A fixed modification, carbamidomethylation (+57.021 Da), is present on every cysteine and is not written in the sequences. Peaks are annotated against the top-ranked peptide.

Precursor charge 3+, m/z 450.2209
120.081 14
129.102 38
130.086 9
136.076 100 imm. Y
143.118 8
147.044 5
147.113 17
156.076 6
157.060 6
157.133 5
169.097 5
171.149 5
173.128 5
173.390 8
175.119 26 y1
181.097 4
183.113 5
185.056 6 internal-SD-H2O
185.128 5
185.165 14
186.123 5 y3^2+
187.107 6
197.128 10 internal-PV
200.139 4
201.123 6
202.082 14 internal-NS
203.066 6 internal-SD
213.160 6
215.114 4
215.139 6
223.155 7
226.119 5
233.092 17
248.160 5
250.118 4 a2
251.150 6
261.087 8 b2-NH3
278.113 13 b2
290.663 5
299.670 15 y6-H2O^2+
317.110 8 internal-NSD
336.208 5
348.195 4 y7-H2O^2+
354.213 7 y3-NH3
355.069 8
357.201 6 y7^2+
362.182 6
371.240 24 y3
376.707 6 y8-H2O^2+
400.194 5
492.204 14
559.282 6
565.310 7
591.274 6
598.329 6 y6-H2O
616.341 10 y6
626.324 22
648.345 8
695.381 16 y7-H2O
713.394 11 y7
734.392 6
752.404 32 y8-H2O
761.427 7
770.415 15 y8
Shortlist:
  YNSDVGPSGTPVR [99%]
Modified residues: none | Formula: C57H89N17O21 | Bond coverage: 6 of 12 | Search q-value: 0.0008 | Measured neutral mass: 1347.641 Da | Residues whose order the peaks leave open: Y1-N2, S3-V5, S8-T10, P11-V12

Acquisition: Label-free metaproteomics of stool microbes from healthy volunteers and ulcerative colitis patients, run in parallel with 16S rRNA sequencing, to find proteins differing between the groups. A subset of samples was also enriched with a biotinylated fluorophosphonate probe to profile active serine hydrolases. Sample conditions: organism: human gut microbiota; material: fecal microbes (stool). Cleaved with trypsin. Mass spectrometer: Orbitrap Fusion. Fragmentation method: HCD.